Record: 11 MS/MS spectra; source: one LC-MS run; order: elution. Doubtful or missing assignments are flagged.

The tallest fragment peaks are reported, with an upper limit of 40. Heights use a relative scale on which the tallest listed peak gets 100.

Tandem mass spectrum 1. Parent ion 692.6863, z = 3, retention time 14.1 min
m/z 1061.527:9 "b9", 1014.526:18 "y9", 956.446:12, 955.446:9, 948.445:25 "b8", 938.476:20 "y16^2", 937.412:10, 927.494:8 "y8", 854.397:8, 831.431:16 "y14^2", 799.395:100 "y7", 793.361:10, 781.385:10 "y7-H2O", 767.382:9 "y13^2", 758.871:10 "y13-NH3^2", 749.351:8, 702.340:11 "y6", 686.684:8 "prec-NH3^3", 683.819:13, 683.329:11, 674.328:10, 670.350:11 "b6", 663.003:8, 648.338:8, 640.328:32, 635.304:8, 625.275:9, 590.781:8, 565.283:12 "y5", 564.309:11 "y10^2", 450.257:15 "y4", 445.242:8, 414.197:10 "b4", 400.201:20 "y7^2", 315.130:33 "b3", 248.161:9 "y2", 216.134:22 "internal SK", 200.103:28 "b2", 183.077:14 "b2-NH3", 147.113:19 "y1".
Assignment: AQDVKQYDISKPHDTTTK as its M+1 isotope
ID confidence: 0.99
Not ruled out: nothing close
Theoretical neutral mass: 2074.0331 Da
Protein match: Oleosin 21.2 kDa (At5g40420, Q39165)

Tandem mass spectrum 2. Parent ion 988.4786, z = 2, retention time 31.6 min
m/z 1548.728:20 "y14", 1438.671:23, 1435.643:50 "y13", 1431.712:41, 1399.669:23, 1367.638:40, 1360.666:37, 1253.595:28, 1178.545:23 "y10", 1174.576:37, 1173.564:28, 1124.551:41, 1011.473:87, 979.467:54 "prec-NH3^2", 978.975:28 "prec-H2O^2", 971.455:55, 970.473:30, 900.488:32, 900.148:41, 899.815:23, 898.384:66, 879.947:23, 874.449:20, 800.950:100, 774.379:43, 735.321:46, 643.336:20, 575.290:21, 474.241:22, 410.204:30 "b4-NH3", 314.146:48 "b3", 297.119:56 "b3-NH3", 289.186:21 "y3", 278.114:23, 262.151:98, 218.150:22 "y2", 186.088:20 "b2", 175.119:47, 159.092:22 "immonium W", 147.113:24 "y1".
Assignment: QGQLLGAEGHNYMTWAAK as its M+1 isotope
ID confidence: 0.99
Not ruled out: nothing close
Theoretical neutral mass: 1973.9418 Da

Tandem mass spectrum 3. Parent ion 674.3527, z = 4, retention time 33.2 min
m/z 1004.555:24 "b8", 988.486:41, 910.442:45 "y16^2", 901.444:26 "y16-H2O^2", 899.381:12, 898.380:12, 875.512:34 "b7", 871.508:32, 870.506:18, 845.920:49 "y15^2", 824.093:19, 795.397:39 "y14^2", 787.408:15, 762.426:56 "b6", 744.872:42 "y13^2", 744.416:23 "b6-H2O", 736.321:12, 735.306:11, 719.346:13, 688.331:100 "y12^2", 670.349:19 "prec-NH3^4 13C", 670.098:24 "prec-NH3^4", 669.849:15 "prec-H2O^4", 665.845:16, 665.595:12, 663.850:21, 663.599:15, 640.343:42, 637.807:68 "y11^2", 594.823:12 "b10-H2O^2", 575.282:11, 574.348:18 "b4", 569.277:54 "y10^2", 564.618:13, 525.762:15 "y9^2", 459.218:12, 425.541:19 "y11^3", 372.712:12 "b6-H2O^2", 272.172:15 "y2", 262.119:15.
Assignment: (+43.01)-RVKFSTIETTLTHSSPMSYGRPR
ID confidence: 0.55
Not ruled out: RVK(+43.01)FSTIETTLTHSSPMSYGRPR, 0.25

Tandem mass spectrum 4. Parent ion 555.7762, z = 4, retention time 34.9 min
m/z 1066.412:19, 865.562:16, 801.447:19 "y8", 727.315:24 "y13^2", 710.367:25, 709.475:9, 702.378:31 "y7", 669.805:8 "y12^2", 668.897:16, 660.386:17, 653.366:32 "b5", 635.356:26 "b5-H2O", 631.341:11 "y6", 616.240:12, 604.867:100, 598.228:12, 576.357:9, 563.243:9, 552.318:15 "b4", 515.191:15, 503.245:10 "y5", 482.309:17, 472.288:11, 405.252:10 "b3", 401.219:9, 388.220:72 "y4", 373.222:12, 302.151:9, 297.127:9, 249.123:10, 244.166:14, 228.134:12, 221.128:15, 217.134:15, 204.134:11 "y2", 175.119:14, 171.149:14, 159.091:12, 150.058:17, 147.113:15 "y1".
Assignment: KYIFTIDDDC(+57.02)FVAKDPSGK as its M+1 isotope
ID confidence: 0.99
Not ruled out: nothing close
Theoretical neutral mass: 2218.0616 Da

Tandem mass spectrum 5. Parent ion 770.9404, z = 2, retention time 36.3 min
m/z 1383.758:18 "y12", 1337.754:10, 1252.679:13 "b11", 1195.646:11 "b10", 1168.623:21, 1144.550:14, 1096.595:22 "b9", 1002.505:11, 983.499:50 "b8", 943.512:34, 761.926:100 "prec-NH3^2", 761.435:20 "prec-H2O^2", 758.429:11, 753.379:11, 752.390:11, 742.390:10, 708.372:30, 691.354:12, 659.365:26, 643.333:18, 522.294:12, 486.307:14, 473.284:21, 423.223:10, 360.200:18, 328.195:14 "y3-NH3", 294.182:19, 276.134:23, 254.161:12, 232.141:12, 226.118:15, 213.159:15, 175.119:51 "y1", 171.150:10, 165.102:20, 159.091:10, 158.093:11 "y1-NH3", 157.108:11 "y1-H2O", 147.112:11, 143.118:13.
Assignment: RSSLYYVNLVGIR as its M+1 isotope
ID confidence: 0.99
Not ruled out: nothing close
Theoretical neutral mass: 1538.8569 Da

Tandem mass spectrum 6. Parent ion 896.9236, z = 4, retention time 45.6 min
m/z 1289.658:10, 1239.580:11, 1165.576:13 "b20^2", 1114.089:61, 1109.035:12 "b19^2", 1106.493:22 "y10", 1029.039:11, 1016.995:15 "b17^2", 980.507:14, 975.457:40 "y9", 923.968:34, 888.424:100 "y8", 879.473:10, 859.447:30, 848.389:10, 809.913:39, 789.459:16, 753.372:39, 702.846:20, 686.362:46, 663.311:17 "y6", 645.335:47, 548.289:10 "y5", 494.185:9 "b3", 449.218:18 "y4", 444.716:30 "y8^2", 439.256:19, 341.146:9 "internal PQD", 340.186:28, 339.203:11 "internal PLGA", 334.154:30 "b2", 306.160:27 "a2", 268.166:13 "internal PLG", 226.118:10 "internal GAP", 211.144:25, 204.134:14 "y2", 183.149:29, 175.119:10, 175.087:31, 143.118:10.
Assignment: FWC(+57.02)TWQTDRGDKLPLGAPSLM(+15.99)MSPQDVNMGK as its M+2 isotope
ID confidence: 0.85
Not ruled out: nothing close
Theoretical neutral mass: 3581.6564 Da

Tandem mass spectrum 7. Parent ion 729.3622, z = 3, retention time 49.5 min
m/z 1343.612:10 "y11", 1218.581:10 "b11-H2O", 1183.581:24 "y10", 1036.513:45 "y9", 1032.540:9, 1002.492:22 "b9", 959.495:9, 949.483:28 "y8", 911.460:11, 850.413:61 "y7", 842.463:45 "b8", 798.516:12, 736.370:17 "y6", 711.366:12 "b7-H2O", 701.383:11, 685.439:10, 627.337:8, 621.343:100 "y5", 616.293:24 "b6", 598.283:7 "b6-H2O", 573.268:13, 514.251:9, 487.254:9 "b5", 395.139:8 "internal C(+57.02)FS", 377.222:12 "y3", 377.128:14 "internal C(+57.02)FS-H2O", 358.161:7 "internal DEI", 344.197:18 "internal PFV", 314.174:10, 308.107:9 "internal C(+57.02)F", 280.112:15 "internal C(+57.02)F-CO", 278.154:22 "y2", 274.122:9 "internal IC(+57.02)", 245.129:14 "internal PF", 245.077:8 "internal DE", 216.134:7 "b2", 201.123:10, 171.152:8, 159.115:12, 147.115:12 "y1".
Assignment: SKGVDEIIC(+57.02)FSVNDPFVMK as its M+1 isotope
ID confidence: 0.99
Not ruled out: nothing close
Theoretical neutral mass: 2184.0595 Da
Protein match: Peroxiredoxin-2B (PRXIIB, Q9XEX2)

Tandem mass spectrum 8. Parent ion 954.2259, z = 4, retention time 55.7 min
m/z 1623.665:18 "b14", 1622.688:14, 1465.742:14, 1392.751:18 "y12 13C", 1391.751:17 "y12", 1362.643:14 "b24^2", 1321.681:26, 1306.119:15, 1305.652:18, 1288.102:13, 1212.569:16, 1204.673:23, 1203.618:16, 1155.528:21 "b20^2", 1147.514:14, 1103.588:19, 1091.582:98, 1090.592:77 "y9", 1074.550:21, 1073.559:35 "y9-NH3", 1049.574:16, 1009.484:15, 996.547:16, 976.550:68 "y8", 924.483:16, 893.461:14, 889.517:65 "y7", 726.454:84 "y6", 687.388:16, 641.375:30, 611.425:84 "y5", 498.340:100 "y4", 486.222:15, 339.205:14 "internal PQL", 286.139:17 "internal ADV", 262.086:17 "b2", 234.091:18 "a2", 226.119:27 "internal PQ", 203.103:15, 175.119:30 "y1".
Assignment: C(+57.02)TDN(+0.98)LDDPSRADVYKPQLGYISTLNSYDLPILR
ID confidence: 0.70
Not ruled out: C(+57.02)TDNLDDPSRADVYKPQ(+0.98)LGYISTLNSYDLPILR, 0.15

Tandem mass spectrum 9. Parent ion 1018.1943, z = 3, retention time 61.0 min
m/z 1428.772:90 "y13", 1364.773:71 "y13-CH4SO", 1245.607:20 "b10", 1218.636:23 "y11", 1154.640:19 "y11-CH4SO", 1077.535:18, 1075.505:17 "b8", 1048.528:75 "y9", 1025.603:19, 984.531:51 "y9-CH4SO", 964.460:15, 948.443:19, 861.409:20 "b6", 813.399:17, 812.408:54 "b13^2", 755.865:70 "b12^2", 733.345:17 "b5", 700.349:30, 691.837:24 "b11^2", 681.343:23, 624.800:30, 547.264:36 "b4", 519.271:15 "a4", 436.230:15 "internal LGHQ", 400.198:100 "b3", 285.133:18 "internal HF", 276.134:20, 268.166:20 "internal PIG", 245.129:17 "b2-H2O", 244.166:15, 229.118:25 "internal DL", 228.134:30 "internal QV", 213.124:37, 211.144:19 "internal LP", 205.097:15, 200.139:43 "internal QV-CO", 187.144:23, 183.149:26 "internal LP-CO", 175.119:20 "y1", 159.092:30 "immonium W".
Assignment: VYHFWQVDLGHQLPIGLPNIM(+15.99)MAVTR as its M+1 isotope
ID confidence: 0.45
Not ruled out: VYHFWQVDLGHQLPIGLPNIMM(+15.99)AVTR as its M+1 isotope, 0.45
Protein match: Oil body-associated protein 1A (OBAP1A, Q9ZVY7)

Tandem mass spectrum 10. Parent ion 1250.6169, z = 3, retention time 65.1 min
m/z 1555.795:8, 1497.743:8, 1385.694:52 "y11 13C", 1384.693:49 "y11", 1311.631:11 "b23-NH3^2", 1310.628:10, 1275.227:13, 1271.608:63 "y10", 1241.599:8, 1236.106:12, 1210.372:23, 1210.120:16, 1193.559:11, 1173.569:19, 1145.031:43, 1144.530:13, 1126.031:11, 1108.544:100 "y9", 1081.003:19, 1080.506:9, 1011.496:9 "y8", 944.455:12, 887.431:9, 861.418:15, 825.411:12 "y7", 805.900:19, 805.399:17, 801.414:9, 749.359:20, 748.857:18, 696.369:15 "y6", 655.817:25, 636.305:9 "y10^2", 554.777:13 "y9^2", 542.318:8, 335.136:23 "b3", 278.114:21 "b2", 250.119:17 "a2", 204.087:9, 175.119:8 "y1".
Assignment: NYGLSVLQQHVSFFDIDDNGIIYPWETYSGLR as its M+3 isotope
ID confidence: 0.50
Not ruled out: NYGLSVLQQHVSFFDIDDN(+0.98)GIIYPWETYSGLR as its M+2 isotope, 0.30

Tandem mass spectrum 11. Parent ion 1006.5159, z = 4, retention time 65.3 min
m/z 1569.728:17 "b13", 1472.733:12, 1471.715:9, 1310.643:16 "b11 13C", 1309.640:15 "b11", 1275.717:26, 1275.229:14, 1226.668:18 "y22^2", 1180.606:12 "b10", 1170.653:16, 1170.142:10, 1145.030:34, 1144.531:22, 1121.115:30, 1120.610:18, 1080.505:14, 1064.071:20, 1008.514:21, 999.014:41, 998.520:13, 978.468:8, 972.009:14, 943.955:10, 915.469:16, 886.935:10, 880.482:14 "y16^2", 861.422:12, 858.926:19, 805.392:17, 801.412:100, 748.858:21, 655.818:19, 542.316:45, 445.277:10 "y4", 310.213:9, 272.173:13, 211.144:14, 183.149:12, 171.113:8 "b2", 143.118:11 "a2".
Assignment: GIEN(+0.98)YRFSLVEMEPTTFFVPHHLDADAVFIVLQGK as its M+2 isotope
ID confidence: 0.60
Not ruled out: nothing close

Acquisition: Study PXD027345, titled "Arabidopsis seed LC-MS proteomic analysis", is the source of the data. Organism(s): Arabidopsis thaliana. Sample conditions: strain: Columbia-0; material: germinating seeds; genotype: wild type; extract: total protein, chloroform/methanol precipitation, tryptic digest. Protease for the digest: trypsin. The spectra come from Q Exactive HF, and fragmentation was by HCD.